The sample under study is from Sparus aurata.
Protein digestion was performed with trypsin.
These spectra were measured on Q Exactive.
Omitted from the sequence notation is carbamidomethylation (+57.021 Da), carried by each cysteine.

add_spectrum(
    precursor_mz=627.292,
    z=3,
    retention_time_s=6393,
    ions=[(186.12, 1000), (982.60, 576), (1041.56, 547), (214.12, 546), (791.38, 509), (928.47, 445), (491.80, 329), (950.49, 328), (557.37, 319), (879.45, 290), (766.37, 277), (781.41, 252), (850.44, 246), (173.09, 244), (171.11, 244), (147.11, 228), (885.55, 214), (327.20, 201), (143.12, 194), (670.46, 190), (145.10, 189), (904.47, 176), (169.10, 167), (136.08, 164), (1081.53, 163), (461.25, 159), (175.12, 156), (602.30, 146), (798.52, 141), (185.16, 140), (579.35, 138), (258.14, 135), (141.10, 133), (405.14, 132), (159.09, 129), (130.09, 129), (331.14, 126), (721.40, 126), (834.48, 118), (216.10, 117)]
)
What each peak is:
* 130.09 = y1-NH3
* 147.11 = y1
* 159.09 = immonium W
* 258.14 = y2-NH3
* 405.14 = b4
* 461.25 = y3
* 791.38 = y6
* 904.47 = y7
Match: MGTDVTDQQLGCLWQK (90%)
PTMs: only the fixed ones | Formula: C79H126N22O27S2 | Theoretical neutral mass: 1878.8604 Da | Protein: WD repeat domain 1 (WDR1, A0A671UFB5) | Protein's organism: Sparus aurata | Observed mass: 1878.854 Da